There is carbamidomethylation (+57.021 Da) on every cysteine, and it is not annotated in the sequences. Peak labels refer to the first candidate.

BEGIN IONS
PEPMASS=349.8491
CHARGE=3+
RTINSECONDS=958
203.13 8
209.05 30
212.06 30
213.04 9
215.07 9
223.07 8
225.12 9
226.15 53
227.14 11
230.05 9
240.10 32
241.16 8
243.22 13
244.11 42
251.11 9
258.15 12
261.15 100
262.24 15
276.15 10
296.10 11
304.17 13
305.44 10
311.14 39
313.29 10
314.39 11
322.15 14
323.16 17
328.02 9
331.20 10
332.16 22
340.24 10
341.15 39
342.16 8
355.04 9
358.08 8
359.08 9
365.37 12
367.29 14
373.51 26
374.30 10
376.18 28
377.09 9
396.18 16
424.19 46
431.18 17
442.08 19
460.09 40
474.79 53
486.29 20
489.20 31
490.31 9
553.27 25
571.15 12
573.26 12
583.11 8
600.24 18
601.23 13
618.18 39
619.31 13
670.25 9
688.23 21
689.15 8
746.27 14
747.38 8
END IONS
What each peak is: y2 at 261.15, y3 at 376.18, y4 at 489.20, y5 at 618.18, y6 at 746.27, y7(2+) at 431.18, y8(2+) at 474.79, y3-18 at 358.08, y3 M+1 at 377.09, y4 M+1 at 490.31, y5 M+1 at 619.31, y6 M+1 at 747.38
Best match: VSDKEIDNK
Confidence: 99%
Modifications: none | Chemical formula: C43H74N12O18 | Precursor mass error: +1.0 ppm | Intensity explained: 27% | Bond coverage: 7 of 8 | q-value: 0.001 | From protein: Foldase protein PrsA (prsA, P24327) | Protein's organism: Bacillus subtilis | Order not fixed by the main ion series: N8-K9

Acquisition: The sample is from Bacillus subtilis subsp. subtilis NCIB 3610 = ATCC 6051 = DSM 10. Conditions of this sample: strain: NCIB 3610; material: pellicle biofilm cells; time: 28 h. Protease: trypsin. These are HCD spectra. The fragment scans are low resolution (about ±0.5 m/z).